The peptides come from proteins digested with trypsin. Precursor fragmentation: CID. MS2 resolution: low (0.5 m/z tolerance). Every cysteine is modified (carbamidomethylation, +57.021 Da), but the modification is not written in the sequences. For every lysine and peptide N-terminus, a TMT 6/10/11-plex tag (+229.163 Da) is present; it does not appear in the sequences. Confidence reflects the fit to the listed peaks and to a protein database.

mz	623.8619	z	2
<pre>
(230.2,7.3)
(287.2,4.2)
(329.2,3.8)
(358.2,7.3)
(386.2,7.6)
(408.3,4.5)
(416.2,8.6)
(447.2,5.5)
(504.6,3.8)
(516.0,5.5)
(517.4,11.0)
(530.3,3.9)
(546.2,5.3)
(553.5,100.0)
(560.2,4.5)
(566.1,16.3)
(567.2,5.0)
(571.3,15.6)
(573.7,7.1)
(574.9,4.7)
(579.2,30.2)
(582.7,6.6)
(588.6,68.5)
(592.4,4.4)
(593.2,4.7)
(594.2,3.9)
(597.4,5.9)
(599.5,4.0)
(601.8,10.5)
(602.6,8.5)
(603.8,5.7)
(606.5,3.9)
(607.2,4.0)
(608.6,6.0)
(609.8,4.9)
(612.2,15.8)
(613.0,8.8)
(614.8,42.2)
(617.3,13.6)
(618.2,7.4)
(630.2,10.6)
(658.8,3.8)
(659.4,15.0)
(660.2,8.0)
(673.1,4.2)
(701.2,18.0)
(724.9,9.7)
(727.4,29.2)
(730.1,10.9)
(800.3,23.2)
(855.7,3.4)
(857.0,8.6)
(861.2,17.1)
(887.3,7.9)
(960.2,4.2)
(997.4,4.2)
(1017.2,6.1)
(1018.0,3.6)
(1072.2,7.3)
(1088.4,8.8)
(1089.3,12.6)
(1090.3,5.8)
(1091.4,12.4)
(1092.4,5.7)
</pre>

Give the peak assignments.
a2 = 358.2, b2 = 386.2, y4 = 447.2, y5 = 546.2, b4-18 = 612.2, prec-18^2 = 614.8, y6 = 617.3, b4 = 630.2, b5 = 701.2, y7 = 730.1, b6 = 800.3, y8 = 861.2, b7 = 887.3, b8-18 = 997.4

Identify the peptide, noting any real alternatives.
GVMLAVSQGR
Chance of being right: 0.99

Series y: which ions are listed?
y4, y5, y6, y7 and y8.

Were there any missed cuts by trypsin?
None present.

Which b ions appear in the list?
b2, b4, b5, b6 and b7.